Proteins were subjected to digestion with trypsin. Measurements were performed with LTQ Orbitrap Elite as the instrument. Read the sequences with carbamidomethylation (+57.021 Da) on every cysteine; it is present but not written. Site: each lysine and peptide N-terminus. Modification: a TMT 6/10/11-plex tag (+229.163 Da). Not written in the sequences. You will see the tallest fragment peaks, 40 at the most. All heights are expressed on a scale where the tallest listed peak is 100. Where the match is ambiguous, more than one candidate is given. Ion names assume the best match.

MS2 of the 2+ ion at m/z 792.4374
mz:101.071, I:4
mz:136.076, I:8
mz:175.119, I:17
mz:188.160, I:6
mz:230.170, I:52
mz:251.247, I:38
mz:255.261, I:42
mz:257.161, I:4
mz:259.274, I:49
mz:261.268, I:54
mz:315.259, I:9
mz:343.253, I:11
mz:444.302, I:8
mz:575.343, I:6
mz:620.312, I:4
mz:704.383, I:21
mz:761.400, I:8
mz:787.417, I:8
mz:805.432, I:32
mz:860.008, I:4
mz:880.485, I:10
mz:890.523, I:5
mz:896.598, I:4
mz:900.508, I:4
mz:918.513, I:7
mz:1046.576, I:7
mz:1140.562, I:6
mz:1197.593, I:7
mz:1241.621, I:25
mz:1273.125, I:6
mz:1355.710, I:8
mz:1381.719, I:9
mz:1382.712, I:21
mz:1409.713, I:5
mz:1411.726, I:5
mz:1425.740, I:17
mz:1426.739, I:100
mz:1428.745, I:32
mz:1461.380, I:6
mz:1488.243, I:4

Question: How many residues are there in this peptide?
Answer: 11 residues.

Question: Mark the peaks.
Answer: 175.119 y1; 880.485 y7; 1140.562 y9; 1241.621 y10; 343.253 b1; 444.302 b2; 575.343 b3; 704.383 b4; 805.432 b5; 918.513 b6; 1046.576 b7; 257.161 y2-NH3; 787.417 b5-H2O; 900.508 b6-H2O; 315.259 a1; 890.523 a6; 101.071 imm. Q; 136.076 imm. Y; 230.170 cleaved tag

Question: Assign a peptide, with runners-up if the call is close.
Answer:
  ITMETIQTYVR	0.99

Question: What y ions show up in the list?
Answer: y1, y7, y9 and y10.

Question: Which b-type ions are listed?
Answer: b1, b2, b3, b4, b5, b6 and b7.

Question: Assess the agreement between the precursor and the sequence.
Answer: The error is +0.7 ppm, given a calculated m/z of 792.4369.